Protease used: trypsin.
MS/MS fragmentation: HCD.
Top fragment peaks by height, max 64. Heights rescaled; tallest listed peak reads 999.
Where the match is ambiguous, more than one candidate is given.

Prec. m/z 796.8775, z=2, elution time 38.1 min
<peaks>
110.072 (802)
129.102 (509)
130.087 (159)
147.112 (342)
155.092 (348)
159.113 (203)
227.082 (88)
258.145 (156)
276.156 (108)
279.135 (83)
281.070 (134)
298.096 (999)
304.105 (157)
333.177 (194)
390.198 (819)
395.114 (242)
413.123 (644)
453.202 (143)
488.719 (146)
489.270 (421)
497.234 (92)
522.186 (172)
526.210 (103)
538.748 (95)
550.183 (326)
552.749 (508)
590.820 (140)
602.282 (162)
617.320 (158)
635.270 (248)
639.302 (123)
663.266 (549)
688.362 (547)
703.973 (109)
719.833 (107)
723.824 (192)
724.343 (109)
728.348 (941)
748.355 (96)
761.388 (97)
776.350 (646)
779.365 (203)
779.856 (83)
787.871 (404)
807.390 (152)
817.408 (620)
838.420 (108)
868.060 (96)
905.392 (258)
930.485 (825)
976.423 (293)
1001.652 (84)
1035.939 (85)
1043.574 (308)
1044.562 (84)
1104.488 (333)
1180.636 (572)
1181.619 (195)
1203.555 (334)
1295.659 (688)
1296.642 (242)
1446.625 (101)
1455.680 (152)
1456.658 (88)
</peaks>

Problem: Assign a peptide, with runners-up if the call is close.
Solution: HC[Carbamidomethyl]DHLIEAQVGGEK
Probability correct: 99%

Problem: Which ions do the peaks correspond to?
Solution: 110.07 -> immonium H, 129.10 -> y1-H2O+, 130.09 -> y1-NH3+, 147.11 -> y1+, 258.15 -> y2-H2O+, 276.16 -> y2+, 298.10 -> b2+, 333.18 -> y3+, 390.20 -> y4+, 395.11 -> b3-H2O+, 413.12 -> b3+, 453.20 -> b7++, 488.72 -> b8++, 489.27 -> y5+, 522.19 -> a4+, 526.21 -> internal-C[Carbamidomethyl]DHL, 550.18 -> b4+, 552.75 -> b9++, 590.82 -> y11++, 602.28 -> b10++, 617.32 -> y6+, 635.27 -> a5+, 663.27 -> b5+, 688.36 -> y7+, 719.83 -> y13-NH3++, 723.82 -> b13++, 728.35 -> y13++, 748.36 -> a6+, 776.35 -> b6+, 787.87 -> precursor-H2O++, 817.41 -> y8+, 905.39 -> b7+, 930.49 -> y9+, 976.42 -> b8+, 1043.57 -> y10+, 1104.49 -> b9+, 1180.64 -> y11+, 1203.56 -> b10+, 1295.66 -> y12+, 1455.68 -> y13+

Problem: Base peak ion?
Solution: The ion at m/z 298.096 is b2+, corresponding to the first 2 residues (HC), charge 1+.